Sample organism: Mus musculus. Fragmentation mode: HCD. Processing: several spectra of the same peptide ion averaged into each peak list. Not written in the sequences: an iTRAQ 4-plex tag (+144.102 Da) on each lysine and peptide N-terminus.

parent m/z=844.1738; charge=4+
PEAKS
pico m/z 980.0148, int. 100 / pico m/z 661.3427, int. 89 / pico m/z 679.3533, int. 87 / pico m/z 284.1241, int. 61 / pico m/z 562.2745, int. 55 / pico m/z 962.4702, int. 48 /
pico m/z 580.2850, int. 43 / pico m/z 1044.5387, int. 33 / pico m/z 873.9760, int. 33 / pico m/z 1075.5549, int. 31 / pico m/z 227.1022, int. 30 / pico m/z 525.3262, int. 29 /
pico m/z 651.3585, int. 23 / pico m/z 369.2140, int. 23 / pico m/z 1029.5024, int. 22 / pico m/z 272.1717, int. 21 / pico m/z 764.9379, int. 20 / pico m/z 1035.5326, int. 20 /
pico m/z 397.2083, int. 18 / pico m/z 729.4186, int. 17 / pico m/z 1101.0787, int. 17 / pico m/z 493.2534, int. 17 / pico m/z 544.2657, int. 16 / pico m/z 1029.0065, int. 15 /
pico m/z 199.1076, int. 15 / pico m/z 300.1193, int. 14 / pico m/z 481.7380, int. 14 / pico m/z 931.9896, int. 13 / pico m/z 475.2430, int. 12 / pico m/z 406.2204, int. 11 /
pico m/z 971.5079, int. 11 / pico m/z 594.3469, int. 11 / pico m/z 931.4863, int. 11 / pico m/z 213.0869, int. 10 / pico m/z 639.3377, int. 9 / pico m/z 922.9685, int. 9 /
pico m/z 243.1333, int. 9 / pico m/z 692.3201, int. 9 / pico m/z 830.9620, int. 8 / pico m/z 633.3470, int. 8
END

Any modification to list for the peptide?
Yes, the peptide bears phosphorylation on S27.

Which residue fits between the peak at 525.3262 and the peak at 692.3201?
For a gap of 166.9939, the match is serine (S) with phosphorylation, with residue mass 166.9984.

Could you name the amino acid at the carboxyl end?
Arginine (R)

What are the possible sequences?
1. GFGSSVPEGLIEPDSMASAASALHLLS(ph)PRPR | 0.95

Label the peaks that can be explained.
- 272.1717: y2
- 525.3262: y4
- 692.3201: y5
- 922.9685: y17²⁺
- 1029.0065: y19²⁺
- 406.2204: b3
- 493.2534: b4
- 580.2850: b5
- 679.3533: b6
- 962.4702: b9
- 1075.5549: b10
- 594.3469: y5-H3PO4
- 729.4186: y14-H3PO4²⁺
- 764.9379: y15-H3PO4²⁺
- 873.9760: y17-H3PO4²⁺
- 931.4863: y18-H3PO4²⁺
- 980.0148: y19-H3PO4²⁺
- 1044.5387: y20-H3PO4²⁺
- 1101.0787: y21-H3PO4²⁺
- 475.2430: b4-H2O
- 562.2745: b5-H2O
- 661.3427: b6-H2O
- 651.3585: a6
- 199.1076: PE-CO internal
- 213.0869: PD internal
- 227.1022: PE internal
- 243.1333: IE internal
- 284.1241: PEG internal
- 300.1193: PDS internal
- 397.2083: PEGL internal
- 639.3377: PEGLIE internal
- 931.9896: y18-H3PO4²⁺ M+1
- 1029.5024: y19²⁺ M+1

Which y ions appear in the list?
y2, y4, y5, y17 and y19.

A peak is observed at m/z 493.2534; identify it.
The peak at m/z 493.2534 is assigned to b4, which represents the first 4 residues (GFGS), charge 1+.